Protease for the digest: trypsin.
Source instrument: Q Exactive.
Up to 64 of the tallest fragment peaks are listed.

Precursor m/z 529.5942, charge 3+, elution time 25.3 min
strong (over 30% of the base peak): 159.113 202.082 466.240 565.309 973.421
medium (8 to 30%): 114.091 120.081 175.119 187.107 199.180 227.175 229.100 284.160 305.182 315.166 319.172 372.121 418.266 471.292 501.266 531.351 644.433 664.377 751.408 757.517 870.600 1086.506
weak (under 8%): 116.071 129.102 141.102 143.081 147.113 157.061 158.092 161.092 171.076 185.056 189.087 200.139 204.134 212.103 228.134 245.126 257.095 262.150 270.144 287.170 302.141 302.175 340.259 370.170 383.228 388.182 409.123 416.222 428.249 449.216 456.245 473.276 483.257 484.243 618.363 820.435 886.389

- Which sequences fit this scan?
  SVSNIIC(cys)SVVFGSR (confidence 90%)

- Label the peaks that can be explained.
  159.113 a2+ | 466.240 y4+ | 202.082 int SN | 565.309 y5+ | 973.421 y8+ | 315.166 int SNI | 187.107 b2+ | 319.172 y3+ | 1086.506 y9+ | 751.408 y7+ | 120.081 F immonium | 175.119 y1+ | 227.175 int II | 199.180 int II-CO | 664.377 y6+ | 501.266 b5+ | 449.216 y4-NH3+ | 200.139 int NI-CO | 228.134 int NI | 370.170 b4-H2O+ | 158.092 y1-NH3+ | 484.243 b5-NH3+ | 388.182 b4+ | 483.257 b5-H2O+ | 428.249 int SNII | 245.126 y2-NH3+ | 409.123 int C(cys)SV | 262.150 y2+

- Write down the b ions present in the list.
  b2, b4 and b5.

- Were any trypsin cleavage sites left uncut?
  No, none.

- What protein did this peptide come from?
  Cytochrome P450 2F2 (Cyp2f2, P33267), residues 174 to 187.